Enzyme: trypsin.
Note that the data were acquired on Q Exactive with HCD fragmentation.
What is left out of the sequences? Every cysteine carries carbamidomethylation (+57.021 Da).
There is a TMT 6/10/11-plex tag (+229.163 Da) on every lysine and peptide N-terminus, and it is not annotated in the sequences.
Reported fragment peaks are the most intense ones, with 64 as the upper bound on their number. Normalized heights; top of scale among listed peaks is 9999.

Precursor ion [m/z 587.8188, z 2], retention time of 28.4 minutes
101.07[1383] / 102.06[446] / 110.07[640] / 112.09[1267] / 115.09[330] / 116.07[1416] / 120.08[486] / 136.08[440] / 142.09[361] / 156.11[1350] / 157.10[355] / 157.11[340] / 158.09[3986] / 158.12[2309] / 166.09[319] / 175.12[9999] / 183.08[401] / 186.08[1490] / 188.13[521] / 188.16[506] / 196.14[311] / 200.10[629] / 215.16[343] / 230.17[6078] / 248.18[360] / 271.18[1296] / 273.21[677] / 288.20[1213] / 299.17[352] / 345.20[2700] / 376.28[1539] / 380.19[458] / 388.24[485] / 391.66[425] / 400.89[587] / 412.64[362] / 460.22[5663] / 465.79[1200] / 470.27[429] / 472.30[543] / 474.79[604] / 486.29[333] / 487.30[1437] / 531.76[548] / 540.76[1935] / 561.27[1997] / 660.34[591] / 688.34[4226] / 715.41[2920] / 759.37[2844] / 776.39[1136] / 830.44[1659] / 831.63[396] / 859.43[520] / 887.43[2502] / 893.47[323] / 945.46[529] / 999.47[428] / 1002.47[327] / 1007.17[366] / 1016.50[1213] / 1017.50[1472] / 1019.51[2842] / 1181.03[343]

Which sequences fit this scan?
DDEVAQLR [99%]

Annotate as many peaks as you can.
101.07 is immonium Q | 102.06 is immonium E | 112.09 is immonium R-NH3 | 157.11 is y1-H2O | 158.09 is y1-NH3 | 175.12 is y1 | 200.10 is internal AQ | 230.17 is intact tag | 271.18 is y2-NH3 | 288.20 is y2 | 299.17 is internal VAQ | 345.20 is b1 | 460.22 is b2 | 470.27 is y4-NH3 | 487.30 is y4 | 561.27 is a3 | 660.34 is a4 | 688.34 is b4 | 715.41 is y6 | 759.37 is b5 | 830.44 is y7 | 859.43 is a6 | 887.43 is b6

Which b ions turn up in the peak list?
b1, b2, b4, b5 and b6.

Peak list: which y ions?
y1, y2, y4, y6 and y7.

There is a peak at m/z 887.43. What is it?
mz=887.43; ion=b6; description=the first 6 residues (DDEVAQ), charge 1+

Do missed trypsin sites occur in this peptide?
Zero.